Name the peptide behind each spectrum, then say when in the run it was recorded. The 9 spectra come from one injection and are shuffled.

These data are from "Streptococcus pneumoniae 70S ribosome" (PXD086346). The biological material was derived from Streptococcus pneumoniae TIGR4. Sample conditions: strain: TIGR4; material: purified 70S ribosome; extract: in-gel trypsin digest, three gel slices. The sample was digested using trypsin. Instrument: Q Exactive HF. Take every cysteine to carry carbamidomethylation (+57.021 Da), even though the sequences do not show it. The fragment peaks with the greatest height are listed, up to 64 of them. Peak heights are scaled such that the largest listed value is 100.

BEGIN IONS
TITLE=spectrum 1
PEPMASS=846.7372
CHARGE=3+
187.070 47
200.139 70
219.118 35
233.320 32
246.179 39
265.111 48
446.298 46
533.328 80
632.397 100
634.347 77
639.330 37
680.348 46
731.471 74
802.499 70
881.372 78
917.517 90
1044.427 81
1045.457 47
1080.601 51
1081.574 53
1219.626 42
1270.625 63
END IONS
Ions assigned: 246.179 [y(2)] | 446.298 [y(4)] | 533.328 [y(5)] | 632.397 [y(6)] | 731.471 [y(7)] | 802.499 [y(8)] | 917.517 [y(9)] | 1080.601 [y(10)] | 200.139 [b(2)] | 881.372 [b(7)] | 1044.427 [b(8)] | 187.070 [internal-GE]
Call: KAEYMEEYVGEEYDAVVSSIVK [0.99]
Elution time: 89.9 minutes

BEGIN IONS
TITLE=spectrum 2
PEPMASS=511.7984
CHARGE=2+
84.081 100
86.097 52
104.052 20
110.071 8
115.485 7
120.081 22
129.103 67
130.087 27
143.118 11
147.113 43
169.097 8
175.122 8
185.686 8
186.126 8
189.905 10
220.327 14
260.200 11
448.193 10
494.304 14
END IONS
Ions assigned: 147.113 [y(1)] | 260.200 [y(2)] | 494.304 [y(4)] | 186.126 [b(2)] | 129.103 [y(1)-H2O] | 130.087 [y(1)-NH3] | 169.097 [b(2)-NH3] | 84.081 [K-NH3 immonium] | 86.097 [L/I immonium] | 120.081 [F immonium]
Call: KGLTESFIK [0.99]
Elution time: 51.7 minutes

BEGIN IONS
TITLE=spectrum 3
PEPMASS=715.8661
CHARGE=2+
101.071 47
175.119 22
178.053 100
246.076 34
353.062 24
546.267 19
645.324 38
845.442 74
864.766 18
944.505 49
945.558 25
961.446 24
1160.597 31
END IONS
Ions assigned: 175.119 [y(1)] | 546.267 [y(4)] | 645.324 [y(5)] | 845.442 [y(7)] | 944.505 [y(8)] | 1160.597 [y(10)] | 101.071 [Q immonium]
Call: AAQSEVSIVNQER [0.99]
Elution time: 43.3 minutes

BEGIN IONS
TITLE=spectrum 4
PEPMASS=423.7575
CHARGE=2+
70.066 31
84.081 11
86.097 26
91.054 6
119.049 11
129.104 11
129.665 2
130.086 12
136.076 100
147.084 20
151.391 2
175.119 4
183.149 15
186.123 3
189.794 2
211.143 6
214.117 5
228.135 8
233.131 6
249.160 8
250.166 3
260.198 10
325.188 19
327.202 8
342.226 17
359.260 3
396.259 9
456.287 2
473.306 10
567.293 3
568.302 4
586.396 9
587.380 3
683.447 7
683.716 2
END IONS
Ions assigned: 260.198 [y(2)] | 359.260 [y(3)] | 473.306 [y(4)] | 586.396 [y(5)] | 683.447 [y(6)] | 342.226 [y(6)(2+)] | 129.104 [y(1)-H2O] | 130.086 [y(1)-NH3] | 456.287 [y(4)-NH3] | 233.131 [a(2)] | 183.149 [internal-PI-CO] | 186.123 [internal-NV-CO] | 211.143 [internal-PI] | 214.117 [internal-NV] | 228.135 [internal-IN] | 325.188 [internal-PIN] | 327.202 [internal-INV] | 70.066 [P immonium] | 84.081 [K-NH3 immonium] | 86.097 [L/I immonium] | 136.076 [Y immonium]
Call: YPINVLK [0.99]
Elution time: 54.4 minutes

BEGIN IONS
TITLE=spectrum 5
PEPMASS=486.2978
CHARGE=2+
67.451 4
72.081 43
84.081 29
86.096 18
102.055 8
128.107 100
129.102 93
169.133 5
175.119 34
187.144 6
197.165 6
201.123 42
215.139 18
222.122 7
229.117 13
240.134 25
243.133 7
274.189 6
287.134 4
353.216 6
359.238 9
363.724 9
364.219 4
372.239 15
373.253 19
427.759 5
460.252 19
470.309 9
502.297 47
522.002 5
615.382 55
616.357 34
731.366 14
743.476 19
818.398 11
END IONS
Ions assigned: 175.119 [y(1)] | 274.189 [y(2)] | 373.253 [y(3)] | 502.297 [y(4)] | 615.382 [y(5)] | 743.476 [y(6)] | 372.239 [y(6)(2+)] | 229.117 [b(2)] | 363.724 [y(6)-NH3(2+)] | 427.759 [y(7)-H2O(2+)] | 201.123 [a(2)] | 215.139 [internal-IE-CO] | 243.133 [internal-IE] | 72.081 [V immonium] | 84.081 [K-NH3 immonium] | 86.096 [L/I immonium] | 102.055 [E immonium]
Call: VEKIEVVR [0.99]
Elution time: 39.7 minutes

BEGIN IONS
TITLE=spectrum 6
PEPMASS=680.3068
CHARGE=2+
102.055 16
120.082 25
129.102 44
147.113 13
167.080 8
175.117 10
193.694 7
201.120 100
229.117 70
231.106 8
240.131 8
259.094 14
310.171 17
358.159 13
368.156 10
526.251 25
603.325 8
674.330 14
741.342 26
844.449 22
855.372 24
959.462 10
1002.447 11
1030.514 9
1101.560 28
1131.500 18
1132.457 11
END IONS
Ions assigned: 147.113 [y(1)] | 310.171 [y(2)] | 526.251 [y(4)] | 741.342 [y(6)] | 855.372 [y(7)] | 1002.447 [y(8)] | 1131.500 [y(9)] | 229.117 [b(2)] | 358.159 [b(3)] | 129.102 [y(1)-H2O] | 201.120 [a(2)] | 102.055 [E immonium] | 120.082 [F immonium]
Call: VEEFNSQSEYK [0.99]
Elution time: 39.5 minutes

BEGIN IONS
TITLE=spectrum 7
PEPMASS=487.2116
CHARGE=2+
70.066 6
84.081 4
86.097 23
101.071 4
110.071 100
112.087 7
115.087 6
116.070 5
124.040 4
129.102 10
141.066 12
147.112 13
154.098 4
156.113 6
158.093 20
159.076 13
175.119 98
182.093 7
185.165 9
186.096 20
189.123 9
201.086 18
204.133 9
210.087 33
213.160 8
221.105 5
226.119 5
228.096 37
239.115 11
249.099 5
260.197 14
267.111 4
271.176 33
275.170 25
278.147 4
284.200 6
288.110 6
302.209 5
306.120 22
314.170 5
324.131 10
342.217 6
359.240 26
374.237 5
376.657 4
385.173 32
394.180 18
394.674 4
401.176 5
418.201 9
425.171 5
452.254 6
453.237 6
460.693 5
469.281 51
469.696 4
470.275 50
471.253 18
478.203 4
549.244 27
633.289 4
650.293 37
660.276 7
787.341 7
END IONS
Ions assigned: 175.119 [y(1)] | 418.201 [y(3)] | 549.244 [y(4)] | 650.293 [y(5)] | 787.341 [y(6)] | 394.180 [y(6)(2+)] | 324.131 [b(3)] | 425.171 [b(4)] | 158.093 [y(1)-NH3] | 401.176 [y(3)-NH3] | 385.173 [y(6)-H2O(2+)] | 306.120 [b(3)-H2O] | 159.076 [a(2)] | 478.203 [precursor-H2O(2+)] | 221.105 [internal-HT-H2O] | 239.115 [internal-HT] | 101.071 [Q immonium] | 110.071 [H immonium] | 112.087 [R-NH3 immonium]
Call: GEHTMQDR [0.99]
Elution time: 13.0 minutes

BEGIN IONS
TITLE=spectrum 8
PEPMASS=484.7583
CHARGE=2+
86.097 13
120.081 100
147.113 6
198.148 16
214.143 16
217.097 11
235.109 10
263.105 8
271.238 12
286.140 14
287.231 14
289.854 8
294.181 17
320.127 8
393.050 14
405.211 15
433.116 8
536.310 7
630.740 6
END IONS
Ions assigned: 147.113 [y(1)] | 294.181 [y(2)] | 536.310 [y(4)] | 263.105 [b(2)] | 320.127 [b(3)] | 405.211 [y(3)-H2O] | 235.109 [a(2)] | 286.140 [internal-DGI] | 86.097 [L/I immonium] | 120.081 [F immonium]
Call: FDGIIEFK [0.99]
Elution time: 66.7 minutes

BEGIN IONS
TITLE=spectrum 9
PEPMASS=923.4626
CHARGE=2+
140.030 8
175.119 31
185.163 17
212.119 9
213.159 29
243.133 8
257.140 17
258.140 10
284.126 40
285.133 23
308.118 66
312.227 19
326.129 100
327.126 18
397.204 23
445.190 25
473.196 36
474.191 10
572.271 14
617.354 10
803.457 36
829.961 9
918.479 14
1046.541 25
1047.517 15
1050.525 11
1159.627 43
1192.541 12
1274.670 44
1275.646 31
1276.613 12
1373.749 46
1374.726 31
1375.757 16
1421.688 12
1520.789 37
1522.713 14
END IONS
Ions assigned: 175.119 [y(1)] | 617.354 [y(5)] | 803.457 [y(7)] | 918.479 [y(8)] | 1046.541 [y(9)] | 1159.627 [y(10)] | 1274.670 [y(11)] | 1373.749 [y(12)] | 1520.789 [y(13)] | 326.129 [b(3)] | 473.196 [b(4)] | 572.271 [b(5)] | 308.118 [b(3)-H2O] | 243.133 [internal-LE] | 257.140 [internal-HF-CO] | 285.133 [internal-HF]
Call: GMHFVDLQDVSSLLER [0.99]
Elution time: 87.3 minutes